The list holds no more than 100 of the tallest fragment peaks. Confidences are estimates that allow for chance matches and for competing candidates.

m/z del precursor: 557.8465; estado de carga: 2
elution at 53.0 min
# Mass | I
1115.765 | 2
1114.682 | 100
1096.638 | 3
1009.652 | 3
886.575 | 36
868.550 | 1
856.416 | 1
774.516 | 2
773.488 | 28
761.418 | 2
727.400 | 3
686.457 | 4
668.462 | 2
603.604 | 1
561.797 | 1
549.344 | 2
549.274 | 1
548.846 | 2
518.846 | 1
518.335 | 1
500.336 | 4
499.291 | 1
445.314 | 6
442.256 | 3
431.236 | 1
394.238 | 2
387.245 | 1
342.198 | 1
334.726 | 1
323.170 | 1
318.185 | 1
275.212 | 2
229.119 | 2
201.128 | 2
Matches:
1) DILSQLGIKK	firm, 99%
Monoisotopic mass: 1113.6758 Da | Intensity explained: 84% | Backbone bonds with an ion: 7 of 9 | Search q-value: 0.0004 | Measured neutral mass: 1113.678 Da | Stretches of unproven order: Q5-L6
Annotated peaks:
- b2, 229.119
- y2, 275.212
- y7++, 387.245
- y4, 445.314
- y9++, 500.336
- precursor-H2O++, 548.846
- precursor-H2O++ isotope, 549.344
- y6, 686.457
- b7, 727.400
- y7, 773.488
- y8, 886.575
- precursor, 1114.682

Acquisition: Derived from Bos taurus. Sample conditions: material: feces; setting: rewilded free-ranging herd, forest and coastal foraging; extract: microbial cell protein, in-gel tryptic digest. Digestion was done with trypsin. The instrument in this experiment was timsTOF Pro.